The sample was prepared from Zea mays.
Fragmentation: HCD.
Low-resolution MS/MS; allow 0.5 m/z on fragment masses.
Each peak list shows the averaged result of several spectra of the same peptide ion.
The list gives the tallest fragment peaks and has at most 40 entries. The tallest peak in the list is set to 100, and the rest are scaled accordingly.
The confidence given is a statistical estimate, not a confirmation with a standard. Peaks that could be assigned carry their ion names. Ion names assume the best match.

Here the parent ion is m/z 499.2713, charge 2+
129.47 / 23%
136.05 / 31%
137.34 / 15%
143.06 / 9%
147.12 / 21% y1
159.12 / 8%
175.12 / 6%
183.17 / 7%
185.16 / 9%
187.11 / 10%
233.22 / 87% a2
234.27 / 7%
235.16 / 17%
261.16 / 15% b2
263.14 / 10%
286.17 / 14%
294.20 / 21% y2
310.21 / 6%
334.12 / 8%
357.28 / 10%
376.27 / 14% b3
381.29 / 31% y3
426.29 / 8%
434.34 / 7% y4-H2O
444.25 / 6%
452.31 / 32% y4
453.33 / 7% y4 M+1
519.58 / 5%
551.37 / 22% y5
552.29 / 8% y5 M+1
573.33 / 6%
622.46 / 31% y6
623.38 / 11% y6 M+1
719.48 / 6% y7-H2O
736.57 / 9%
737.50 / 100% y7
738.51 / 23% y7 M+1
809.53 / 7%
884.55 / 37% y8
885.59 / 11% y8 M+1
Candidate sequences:
#1 LFDAVASFK: 99%
PTMs: none
Calculated mass: 996.5280 Da